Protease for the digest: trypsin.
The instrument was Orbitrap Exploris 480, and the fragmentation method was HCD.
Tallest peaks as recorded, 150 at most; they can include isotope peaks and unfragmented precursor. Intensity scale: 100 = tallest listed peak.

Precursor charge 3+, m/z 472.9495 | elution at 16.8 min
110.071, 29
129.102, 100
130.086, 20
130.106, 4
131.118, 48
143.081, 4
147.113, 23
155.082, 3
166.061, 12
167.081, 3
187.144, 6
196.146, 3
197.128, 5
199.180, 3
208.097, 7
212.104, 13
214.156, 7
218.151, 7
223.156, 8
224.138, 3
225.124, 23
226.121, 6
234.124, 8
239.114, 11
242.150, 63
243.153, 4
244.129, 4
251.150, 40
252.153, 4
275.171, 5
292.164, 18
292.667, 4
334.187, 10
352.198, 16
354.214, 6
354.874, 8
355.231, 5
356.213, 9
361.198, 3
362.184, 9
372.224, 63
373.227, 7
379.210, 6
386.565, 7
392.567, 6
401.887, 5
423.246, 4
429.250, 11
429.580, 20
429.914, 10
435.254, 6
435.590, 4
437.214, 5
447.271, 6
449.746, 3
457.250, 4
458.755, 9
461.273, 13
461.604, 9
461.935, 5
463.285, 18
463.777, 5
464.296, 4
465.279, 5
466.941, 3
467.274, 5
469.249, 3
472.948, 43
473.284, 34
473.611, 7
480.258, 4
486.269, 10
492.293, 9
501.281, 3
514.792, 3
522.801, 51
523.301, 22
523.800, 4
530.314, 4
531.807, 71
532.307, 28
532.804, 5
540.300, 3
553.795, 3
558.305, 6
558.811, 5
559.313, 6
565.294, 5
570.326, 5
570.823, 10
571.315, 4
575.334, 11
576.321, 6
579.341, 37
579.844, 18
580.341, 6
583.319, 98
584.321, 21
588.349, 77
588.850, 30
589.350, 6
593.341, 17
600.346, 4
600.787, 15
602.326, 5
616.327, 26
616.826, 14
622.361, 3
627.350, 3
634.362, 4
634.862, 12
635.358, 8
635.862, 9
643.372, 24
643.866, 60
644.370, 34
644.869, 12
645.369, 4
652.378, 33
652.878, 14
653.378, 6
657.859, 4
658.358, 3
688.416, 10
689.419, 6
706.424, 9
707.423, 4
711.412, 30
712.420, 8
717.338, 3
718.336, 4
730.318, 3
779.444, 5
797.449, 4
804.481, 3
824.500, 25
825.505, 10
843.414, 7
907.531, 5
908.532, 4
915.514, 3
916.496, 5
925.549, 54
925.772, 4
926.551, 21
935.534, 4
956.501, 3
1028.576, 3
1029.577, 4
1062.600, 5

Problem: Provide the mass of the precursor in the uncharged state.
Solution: It comes to 1415.827 Da, via (m/z − 1.00728) × 3.

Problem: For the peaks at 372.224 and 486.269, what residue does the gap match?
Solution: The gap amounts to 114.045; the matching residue is asparagine (N) at residue mass 114.043.

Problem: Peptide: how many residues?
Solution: Its length is 13 residues.

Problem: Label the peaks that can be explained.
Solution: 147.113 -> y1 | 218.151 -> y2 | 275.171 -> y3 | 372.224 -> y4 | 486.269 -> y5 | 583.319 -> y6 | 292.164 -> y6^2 | 711.412 -> y7 | 356.213 -> y7^2 | 824.500 -> y8 | 925.549 -> y9 | 1062.600 -> y10 | 531.807 -> y10^2 | 354.874 -> y10^3 | 588.349 -> y11^2 | 392.567 -> y11^3 | 652.378 -> y12^2 | 435.254 -> y12^3 | 242.150 -> b2 | 355.231 -> b3 | 492.293 -> b4 | 593.341 -> b5 | 706.424 -> b6 | 600.346 -> b11^2 | 129.102 -> y1-H2O | 130.086 -> y1-NH3 | 354.214 -> y4-H2O | 907.531 -> y9-H2O | 522.801 -> y10-H2O^2 | 579.341 -> y11-H2O^2 | 643.372 -> y12-H2O^2 | 643.866 -> y12-NH3^2 | 224.138 -> b2-H2O | 225.124 -> b2-NH3 | 575.334 -> b5-H2O | 688.416 -> b6-H2O | 627.350 -> b12-NH3^2 | 214.156 -> a2 | 464.296 -> a4 | 466.941 -> precursor-H2O^3 | 467.274 -> precursor-NH3^3 | 472.948 -> precursor^3 | 155.082 -> int. PG | 212.104 -> int. PN | 223.156 -> int. LH-CO | 226.121 -> int. PGA | 239.114 -> int. HT | 251.150 -> int. LH | 334.187 -> int. LHT-H2O | 352.198 -> int. LHT | 379.210 -> int. QLH | 437.214 -> int. PNPGA | 465.279 -> int. LHTI | 480.258 -> int. QLHT | 110.071 -> imm H | 130.106 -> y1-H2O iso1 | 243.153 -> b2 iso1 | 252.153 -> int. LH iso1 | 292.667 -> y6^2 iso1 | 373.227 -> y4 iso1 | 435.590 -> y12^3 iso1 | 473.284 -> precursor^3 iso1 | 523.301 -> y10-H2O^2 iso1 | 523.800 -> y10-H2O^2 iso2 | 532.307 -> y10^2 iso1 | 532.804 -> y10^2 iso2 | 579.844 -> y11-H2O^2 iso1 | 580.341 -> y11-H2O^2 iso2 | 584.321 -> y6 iso1 | 588.850 -> y11^2 iso1 | 589.350 -> y11^2 iso2 | 644.370 -> y12-NH3^2 iso1 | 644.869 -> y12-NH3^2 iso2 | 645.369 -> y12-NH3^2 iso3 | 652.878 -> y12^2 iso1 | 653.378 -> y12^2 iso2 | 689.419 -> b6-H2O iso1 | 707.423 -> b6 iso1 | 712.420 -> y7 iso1 | 825.505 -> y8 iso1 | 908.532 -> y9-H2O iso1 | 926.551 -> y9 iso1

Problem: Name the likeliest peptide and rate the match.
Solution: LQLHTIKPNPGAK
Estimated confidence: 0.99